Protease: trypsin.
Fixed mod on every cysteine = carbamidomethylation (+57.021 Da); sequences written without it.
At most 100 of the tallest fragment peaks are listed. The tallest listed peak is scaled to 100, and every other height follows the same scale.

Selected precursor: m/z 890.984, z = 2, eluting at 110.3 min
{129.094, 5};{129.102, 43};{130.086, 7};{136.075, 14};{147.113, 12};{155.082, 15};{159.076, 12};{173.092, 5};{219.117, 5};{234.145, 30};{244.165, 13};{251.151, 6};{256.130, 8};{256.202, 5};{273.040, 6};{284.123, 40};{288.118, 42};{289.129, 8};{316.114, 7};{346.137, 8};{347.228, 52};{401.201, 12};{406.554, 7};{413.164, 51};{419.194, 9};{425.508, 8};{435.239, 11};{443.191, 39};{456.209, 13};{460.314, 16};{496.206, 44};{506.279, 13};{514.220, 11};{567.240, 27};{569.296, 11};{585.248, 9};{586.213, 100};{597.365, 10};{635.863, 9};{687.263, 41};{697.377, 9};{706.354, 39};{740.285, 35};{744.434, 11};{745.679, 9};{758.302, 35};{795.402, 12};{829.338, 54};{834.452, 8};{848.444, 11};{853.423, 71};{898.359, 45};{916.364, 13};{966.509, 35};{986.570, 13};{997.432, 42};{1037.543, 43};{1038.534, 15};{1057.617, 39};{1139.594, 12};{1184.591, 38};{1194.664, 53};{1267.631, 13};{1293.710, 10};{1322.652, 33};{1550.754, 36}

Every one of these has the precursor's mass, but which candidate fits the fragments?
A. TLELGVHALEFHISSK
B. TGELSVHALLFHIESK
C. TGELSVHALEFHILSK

Option C: TGELSVHALEFHILSK. Matched b and y ions stand at 2 for A, 10 for B and 16 for C.

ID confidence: 0.99
Fragment assignments: y1 +K (147.113) | y2 +S (234.145) | y3 +L (347.228) | y4 +I (460.314) | y5 +H (597.365) | y6 +F (744.434) | y8 +LE (986.570) | y9 +A (1057.617) | y10 +H (1194.664) | y11 +V (1293.710) | b2 +TG (159.076) | b3 +E (288.118) | b4 +L (401.201) | b8 (795.402) | b10 +LE (1037.543) | b11 +F (1184.591) | y1-18 (129.102) | y1-17 (130.086) | b6-18 (569.296) | b7-18 (706.354)